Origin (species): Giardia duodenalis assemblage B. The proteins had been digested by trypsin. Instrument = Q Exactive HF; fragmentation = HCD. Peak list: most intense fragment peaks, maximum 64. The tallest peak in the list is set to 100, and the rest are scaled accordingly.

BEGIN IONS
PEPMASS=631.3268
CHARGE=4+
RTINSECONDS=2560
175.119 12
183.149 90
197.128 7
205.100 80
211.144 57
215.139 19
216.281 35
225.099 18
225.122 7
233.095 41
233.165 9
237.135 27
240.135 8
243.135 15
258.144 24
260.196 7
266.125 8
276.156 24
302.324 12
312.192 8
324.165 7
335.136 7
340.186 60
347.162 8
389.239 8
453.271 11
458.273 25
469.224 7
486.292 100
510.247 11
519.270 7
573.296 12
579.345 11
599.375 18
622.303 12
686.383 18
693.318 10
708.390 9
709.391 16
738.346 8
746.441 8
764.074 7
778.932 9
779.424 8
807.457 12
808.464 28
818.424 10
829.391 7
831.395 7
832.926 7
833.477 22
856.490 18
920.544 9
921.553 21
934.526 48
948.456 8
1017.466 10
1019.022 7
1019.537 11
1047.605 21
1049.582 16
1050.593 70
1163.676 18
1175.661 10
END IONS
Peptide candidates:
1. TMVHSHTATPFHQITSFLPLEK (confidence 99%)
Mods: none; Chemical formula: C115H176N30O32S; Calculated monoisotopic mass: 2521.2788 Da; Intensity explained: 43%; Cleavages seen: 13 of 21; Protein's organism: Giardia duodenalis
Annotated peaks: y2 (276.156); y3 (389.239); y4 (486.292); y5 (599.375); y6 (746.441); y7 (833.477); y8 (934.526); y9 (1047.605); y10 (1175.661); y13²⁺ (778.932); y20³⁺ (764.074); b2 (233.095); b4 (469.224); b6 (693.318); b6²⁺ (347.162); b13²⁺ (738.346); b18²⁺ (1019.022); y2-H2O (258.144); a2 (205.100); VHS internal (324.165); PLE internal (340.186); LPLE internal (453.271); PFHQ internal (510.247)